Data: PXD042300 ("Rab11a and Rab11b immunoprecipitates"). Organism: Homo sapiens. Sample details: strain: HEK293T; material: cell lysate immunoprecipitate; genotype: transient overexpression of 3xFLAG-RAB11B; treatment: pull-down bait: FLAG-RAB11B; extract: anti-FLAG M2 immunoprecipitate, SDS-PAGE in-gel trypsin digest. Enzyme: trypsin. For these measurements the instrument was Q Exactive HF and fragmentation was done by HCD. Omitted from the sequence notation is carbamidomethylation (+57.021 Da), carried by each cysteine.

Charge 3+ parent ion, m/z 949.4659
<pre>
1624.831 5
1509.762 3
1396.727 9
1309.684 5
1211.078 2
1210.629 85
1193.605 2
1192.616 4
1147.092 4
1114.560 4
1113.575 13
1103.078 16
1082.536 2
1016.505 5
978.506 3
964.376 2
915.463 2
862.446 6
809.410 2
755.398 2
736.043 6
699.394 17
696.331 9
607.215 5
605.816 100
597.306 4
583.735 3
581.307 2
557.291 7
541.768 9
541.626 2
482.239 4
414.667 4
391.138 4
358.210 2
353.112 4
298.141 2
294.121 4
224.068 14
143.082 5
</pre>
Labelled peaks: no assignments
Hits: unknown